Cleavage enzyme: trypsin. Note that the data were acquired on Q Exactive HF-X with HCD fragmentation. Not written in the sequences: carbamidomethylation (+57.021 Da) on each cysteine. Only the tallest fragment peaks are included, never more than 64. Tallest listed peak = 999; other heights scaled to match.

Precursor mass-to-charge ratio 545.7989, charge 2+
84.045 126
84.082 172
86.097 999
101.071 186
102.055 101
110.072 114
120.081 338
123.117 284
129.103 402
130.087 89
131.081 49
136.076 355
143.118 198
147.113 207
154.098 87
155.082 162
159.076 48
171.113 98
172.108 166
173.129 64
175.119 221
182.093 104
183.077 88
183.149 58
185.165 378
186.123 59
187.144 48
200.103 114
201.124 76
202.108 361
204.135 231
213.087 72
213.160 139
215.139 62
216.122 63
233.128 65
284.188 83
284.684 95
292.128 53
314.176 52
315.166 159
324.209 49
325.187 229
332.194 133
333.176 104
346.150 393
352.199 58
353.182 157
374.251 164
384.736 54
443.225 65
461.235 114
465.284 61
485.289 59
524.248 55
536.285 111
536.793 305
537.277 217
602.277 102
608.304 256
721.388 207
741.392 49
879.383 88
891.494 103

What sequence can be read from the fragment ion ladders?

Precursor (2+) at m/z 545.7989: neutral mass 1089.583 Da.

Start at 19.018 (water plus a proton) and follow the y series from the C-terminus:
y1 147.113: +128.095 = K
y2 204.135: +57.022 = G
y3 332.194: +128.059 = Q
y4 461.235: +129.041 = E
y5 608.304: +147.069 = F
y6 721.388: +113.084 = L/I
y8 891.494: +170.106 = maybe A + V, or G + L/I; order not shown
The last y ion falls 199.10 short of MH+, which corresponds to maybe A + Q; order not shown

Putting the steps together: <199.10><170.106>LFEQGK. This is not a full sequence. Read L as L or I.

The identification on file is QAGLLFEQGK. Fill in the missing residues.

QA accounts for the 199.10 gap (calc. 199.096).
GL accounts for the 170.106 gap (calc. 170.106).
The peptide's calculated mass is 1089.582 Da.

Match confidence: 0.99
Identified fragments: immonium L/I 86.097, y1-H2O 129.103, immonium F 120.081, p-H2O++ 536.793, y5 608.304, y2 204.135, y6 721.388, y1 147.113, GL-CO internal 143.118, a1 101.071, immonium K-NH3 84.082, a2 172.108, y3-NH3 315.166, b4-NH3 353.182, y3 332.194, immonium E-H2O 84.045, b2 200.103, y4 461.235, b2-H2O 182.093, y8 891.494, immonium E 102.055, GL internal 171.113, y1-NH3 130.087, b2-NH3 183.077, y4-H2O 443.225, b5-H2O 465.284, y2-H2O 186.123, b4-H2O 352.199, b7-H2O 741.392